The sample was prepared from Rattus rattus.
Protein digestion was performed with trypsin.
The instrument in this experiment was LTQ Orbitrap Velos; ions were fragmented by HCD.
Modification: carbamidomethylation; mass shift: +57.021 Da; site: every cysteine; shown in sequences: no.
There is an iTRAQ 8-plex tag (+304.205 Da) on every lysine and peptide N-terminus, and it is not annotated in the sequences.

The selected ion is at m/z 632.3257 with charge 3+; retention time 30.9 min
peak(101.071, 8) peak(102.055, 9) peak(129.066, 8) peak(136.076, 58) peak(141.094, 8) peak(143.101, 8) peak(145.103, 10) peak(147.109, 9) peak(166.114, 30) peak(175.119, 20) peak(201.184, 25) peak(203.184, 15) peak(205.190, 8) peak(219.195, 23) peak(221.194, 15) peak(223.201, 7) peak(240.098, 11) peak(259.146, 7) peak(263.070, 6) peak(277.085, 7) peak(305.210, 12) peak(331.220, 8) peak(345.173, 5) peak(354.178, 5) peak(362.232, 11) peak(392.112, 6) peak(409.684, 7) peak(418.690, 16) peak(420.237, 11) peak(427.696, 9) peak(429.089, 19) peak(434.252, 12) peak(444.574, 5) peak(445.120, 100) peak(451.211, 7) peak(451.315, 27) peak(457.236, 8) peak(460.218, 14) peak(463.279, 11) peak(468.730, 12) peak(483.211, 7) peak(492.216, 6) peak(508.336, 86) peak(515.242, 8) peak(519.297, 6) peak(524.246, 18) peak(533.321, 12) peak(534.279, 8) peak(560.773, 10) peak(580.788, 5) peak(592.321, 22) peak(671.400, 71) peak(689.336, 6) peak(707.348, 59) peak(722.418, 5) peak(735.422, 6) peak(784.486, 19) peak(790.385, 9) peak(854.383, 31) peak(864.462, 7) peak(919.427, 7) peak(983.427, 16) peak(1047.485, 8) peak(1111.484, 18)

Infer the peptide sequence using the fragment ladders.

The precursor sits at m/z 632.3257 with charge 3+, so the neutral mass is 1893.955 Da.

From the C-terminus, the y series, with water plus one proton (19.018) as its origin:
y1 451.315: +432.297 = K(+304.21)
y2 508.336: +57.021 = G
y3 671.400: +163.064 = Y
y4 784.486: +113.086 = L/I
From the final y ion to the full peptide (MH+): 1110.48 = residues left unassigned

b ions read from the N-terminal end; the starting point is a proton (1.007):
b1 362.232: +361.225 = G with the terminal +304.21
b2 463.279: +101.047 = T
b3 592.321: +129.042 = E
b4 707.348: +115.027 = D
b5 854.383: +147.035 = M(+15.99)
b6 983.427: +129.044 = E
b7 1111.484: +128.057 = Q

Record: peptide GTEDM[Oxidation]EQLYGK, matched; mass 1893.960 Da, calculated. The masses do not tell L from I, so that choice is not read from the ladders.

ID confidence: 99%
Identified fragments: 451.315: y1 | 508.336: y2 | 671.400: y3 | 784.486: y4 | 362.232: b1 | 463.279: b2 | 592.321: b3 | 707.348: b4 | 854.383: b5 | 983.427: b6 | 1111.484: b7 | 689.336: b4-18 | 790.385: b5-64 | 919.427: b6-64 | 1047.485: b7-64 | 263.070: int. DM[Oxidation] | 277.085: int. M[Oxidation]E | 392.112: int. EDM[Oxidation] | 101.071: imm(Q) | 102.055: imm(E) | 136.076: imm(Y) | 305.210: intact tag